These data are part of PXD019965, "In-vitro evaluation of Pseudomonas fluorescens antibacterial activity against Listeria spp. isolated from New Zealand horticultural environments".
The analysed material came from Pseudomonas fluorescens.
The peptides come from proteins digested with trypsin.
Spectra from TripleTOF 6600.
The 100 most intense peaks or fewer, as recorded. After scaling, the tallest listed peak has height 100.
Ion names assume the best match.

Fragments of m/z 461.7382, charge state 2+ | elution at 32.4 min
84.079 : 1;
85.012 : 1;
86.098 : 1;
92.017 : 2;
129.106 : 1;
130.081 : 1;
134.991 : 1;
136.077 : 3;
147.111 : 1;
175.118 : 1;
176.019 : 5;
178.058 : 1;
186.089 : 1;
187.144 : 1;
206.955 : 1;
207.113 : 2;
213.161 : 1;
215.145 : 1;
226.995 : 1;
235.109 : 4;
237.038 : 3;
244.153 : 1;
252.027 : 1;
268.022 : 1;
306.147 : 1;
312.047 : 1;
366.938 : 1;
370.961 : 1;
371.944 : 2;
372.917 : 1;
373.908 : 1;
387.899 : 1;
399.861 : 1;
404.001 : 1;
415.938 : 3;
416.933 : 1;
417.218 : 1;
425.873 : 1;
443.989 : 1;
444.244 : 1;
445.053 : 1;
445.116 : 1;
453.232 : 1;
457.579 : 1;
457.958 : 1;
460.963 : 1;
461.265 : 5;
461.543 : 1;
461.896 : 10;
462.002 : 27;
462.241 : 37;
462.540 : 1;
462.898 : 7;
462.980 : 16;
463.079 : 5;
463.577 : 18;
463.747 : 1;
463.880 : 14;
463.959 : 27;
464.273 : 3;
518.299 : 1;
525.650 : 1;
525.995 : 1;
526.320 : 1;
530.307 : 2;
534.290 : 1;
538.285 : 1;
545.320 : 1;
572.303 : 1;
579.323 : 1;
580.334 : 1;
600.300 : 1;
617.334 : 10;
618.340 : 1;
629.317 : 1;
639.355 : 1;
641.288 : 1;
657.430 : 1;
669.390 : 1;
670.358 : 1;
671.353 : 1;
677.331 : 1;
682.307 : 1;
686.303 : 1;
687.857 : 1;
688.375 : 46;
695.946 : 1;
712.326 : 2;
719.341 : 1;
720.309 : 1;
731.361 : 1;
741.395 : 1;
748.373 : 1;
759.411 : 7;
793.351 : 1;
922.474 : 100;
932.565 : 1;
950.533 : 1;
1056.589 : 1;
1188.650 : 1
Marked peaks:
175.12 → y1
417.22 → y3
530.31 → y4
617.33 → y5
688.38 → y6
759.41 → y7
235.11 → b2
306.15 → b3
748.37 → b7
600.30 → y5-NH3
670.36 → y6-H2O
671.35 → y6-NH3
741.40 → y7-H2O
207.11 → a2
453.23 → prec-NH3^2
922.47 → prec
86.10 → immonium L/I
136.08 → immonium Y
618.34 → y5 M+1
Candidates, best first:
#1 YAASLNQR	99%
Modifications: none | Monoisotopic mass: 921.4668 Da | Intensity explained: 45% | Bond coverage: 6 of 7 | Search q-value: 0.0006